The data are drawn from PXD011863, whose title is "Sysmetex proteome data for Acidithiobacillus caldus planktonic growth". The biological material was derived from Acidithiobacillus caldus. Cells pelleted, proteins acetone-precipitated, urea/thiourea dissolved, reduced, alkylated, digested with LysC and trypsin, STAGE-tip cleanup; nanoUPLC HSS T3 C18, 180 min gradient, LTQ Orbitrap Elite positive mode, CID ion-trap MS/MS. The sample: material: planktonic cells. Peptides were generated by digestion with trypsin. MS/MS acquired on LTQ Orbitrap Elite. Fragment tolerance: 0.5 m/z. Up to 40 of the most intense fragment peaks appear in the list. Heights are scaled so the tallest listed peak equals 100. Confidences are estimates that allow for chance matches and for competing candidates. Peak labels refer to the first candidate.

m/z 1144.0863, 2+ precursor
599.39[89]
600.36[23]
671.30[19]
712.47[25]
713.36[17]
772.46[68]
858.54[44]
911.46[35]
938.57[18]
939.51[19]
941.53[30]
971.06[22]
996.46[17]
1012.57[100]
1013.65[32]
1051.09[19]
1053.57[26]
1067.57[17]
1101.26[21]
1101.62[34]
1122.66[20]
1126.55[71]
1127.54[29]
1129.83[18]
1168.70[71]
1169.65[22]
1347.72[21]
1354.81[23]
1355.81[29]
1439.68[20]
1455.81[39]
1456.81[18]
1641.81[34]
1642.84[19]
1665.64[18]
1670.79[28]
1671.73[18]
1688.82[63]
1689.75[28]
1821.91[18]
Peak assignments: 599.39 (y5), 712.47 (y6), 941.53 (y8), 1012.57 (y9), 1168.70 (y11), 1354.81 (y13), 1455.81 (y14), 1641.81 (y16), 1051.09 (y21^2), 1688.82 (b18), 1101.62 (b12-18), 1670.79 (b18-18), 600.36 (y5 isotope), 1013.65 (y9 isotope), 1169.65 (y11 isotope), 1456.81 (y14 isotope), 1642.84 (y16 isotope), 1671.73 (b18-18 isotope), 1689.75 (b18 isotope)
Likeliest peptide: SVGITSTGETGEGVANDLPELLK, 0.90
Elemental formula: C97H163N25O38 | Precursor error: -0.5 ppm | Explained intensity: 56% | Taxon: Acidithiobacillus caldus | Precursor neutral mass: 2286.158 Da